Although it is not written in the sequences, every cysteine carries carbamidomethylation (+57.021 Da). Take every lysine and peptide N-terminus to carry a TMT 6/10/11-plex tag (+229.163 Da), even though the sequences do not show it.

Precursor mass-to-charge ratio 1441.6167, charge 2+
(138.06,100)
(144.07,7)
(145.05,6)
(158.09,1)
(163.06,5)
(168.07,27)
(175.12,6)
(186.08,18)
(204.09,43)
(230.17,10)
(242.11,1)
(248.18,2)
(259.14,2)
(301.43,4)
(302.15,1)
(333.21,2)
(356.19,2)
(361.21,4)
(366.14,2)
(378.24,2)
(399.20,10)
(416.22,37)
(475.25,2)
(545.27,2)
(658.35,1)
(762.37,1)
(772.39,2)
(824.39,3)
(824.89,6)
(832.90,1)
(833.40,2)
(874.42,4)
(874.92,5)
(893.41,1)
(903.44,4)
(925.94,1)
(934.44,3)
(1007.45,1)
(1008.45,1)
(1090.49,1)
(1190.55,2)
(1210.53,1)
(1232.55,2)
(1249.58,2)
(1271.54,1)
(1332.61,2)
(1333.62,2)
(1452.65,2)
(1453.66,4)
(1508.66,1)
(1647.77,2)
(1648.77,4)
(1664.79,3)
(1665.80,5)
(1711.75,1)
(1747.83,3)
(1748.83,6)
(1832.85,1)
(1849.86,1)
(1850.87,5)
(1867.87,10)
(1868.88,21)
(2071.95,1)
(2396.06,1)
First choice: MN[+1216.4229]GTEMNLEPGSR at M+1 (fairly confident)
Calculated monoisotopic mass: 2880.2089 Da
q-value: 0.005
Taxon: Mus musculus
Order not shown by the fragments: G3-E5, P10-S12
Interpreted peaks:
(138.06,100) = HexNAc fragment oxonium
(144.07,7) = HexNAc fragment oxonium
(145.05,6) = ?
(158.09,1) = y1-NH3+
(163.06,5) = ?
(168.07,27) = HexNAc-2H2O oxonium
(175.12,6) = y1+
(186.08,18) = HexNAc-H2O oxonium
(204.09,43) = HexNAc oxonium
(230.17,10) = tag ion
(242.11,1) = internal-PGS
(248.18,2) = ?
(259.14,2) = ?
(301.43,4) = ?
(302.15,1) = y3-NH3+
(333.21,2) = a1+
(356.19,2) = ?
(361.21,4) = b1+
(366.14,2) = HexHexNAc oxonium
(378.24,2) = ?
(399.20,10) = y4-NH3+
(416.22,37) = y4+
(475.25,2) = b2+
(545.27,2) = y5+
(658.35,1) = y6+
(762.37,1) = b5+
(772.39,2) = y7+
(824.39,3) = ?
(824.89,6) = ?
(832.90,1) = Y0++
(833.40,2) = Y0++ M+1
(874.42,4) = ?
(874.92,5) = ?
(893.41,1) = b6+
(903.44,4) = y8+
(925.94,1) = ?
(934.44,3) = Y1++
(1007.45,1) = b7+
(1008.45,1) = b7+ M+1
(1090.49,1) = ?
(1190.55,2) = y11+
(1210.53,1) = ?
(1232.55,2) = b9-NH3+
(1249.58,2) = b9+
(1271.54,1) = ?
(1332.61,2) = ?
(1333.62,2) = ?
(1452.65,2) = ?
(1453.66,4) = ?
(1508.66,1) = ?
(1647.77,2) = ?
(1648.77,4) = ?
(1664.79,3) = Y0+
(1665.80,5) = Y0+ M+1
(1711.75,1) = ?
(1747.83,3) = ?
(1748.83,6) = ?
(1832.85,1) = ?
(1849.86,1) = ?
(1850.87,5) = ?
(1867.87,10) = Y1+
(1868.88,21) = Y1+ M+1
(2071.95,1) = ?
(2396.06,1) = ?

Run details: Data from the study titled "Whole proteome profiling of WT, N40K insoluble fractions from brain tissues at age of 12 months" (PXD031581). Sample origin: Mus musculus. Recorded for this sample: run type: fraction series; material: hippocampus; time: 12 months of age; extract: RIPA-insoluble fraction (8 M urea, 2% SDS); tmt mix: wild type and N40K transgenic; fraction: 30. The proteins underwent trypsin digestion. Spectra were recorded on Q Exactive HF using HCD fragmentation.